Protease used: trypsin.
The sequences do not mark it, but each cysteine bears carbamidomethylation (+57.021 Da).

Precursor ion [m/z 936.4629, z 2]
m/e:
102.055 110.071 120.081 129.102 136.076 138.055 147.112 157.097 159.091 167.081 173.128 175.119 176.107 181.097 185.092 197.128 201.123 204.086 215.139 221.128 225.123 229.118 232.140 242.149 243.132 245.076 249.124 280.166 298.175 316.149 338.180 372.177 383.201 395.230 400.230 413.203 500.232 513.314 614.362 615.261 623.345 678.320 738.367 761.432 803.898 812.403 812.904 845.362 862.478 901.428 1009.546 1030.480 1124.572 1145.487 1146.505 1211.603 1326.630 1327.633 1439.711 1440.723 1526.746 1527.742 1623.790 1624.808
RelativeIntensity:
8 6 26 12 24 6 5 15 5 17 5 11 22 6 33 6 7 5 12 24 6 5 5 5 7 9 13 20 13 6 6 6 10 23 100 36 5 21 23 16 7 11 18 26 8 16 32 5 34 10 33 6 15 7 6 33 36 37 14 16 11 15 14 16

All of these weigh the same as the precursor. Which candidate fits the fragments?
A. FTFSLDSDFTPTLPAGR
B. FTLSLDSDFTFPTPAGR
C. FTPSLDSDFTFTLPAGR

C
Counting the matched b and y ions gives 8 for A, 6 for B and 16 for C.

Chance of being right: 0.99
Explained peaks: {"175.119": "y1 +R", "232.140": "y2 +G", "400.230": "y4 +PA", "513.314": "y5 +L", "614.362": "y6 +T", "761.432": "y7 +F", "862.478": "y8 +T", "1009.546": "y9 +F", "1124.572": "y10 +D", "1211.603": "y11 +S", "1326.630": "y12 +D", "1439.711": "y13 +L", "1526.746": "y14 +S", "1623.790": "y15 +P", "812.403": "y15 2+", "249.124": "b2 +FT", "383.201": "y4-NH3", "845.362": "b8-H2O", "221.128": "a2", "157.097": "PS-CO internal", "167.081": "PS-H2O internal", "173.128": "SL-CO internal", "185.092": "PS internal", "197.128": "TL-H2O internal", "201.123": "SL internal", "215.139": "TL internal", "229.118": "LD internal", "280.166": "PSL-H2O internal", "298.175": "PSL internal", "316.149": "SLD internal", "413.203": "PSLD internal", "500.232": "PSLDS internal", "615.261": "PSLDSD internal", "120.081": "immonium F", "1327.633": "y12 iso1", "1440.723": "y13 iso1", "1527.742": "y14 iso1"}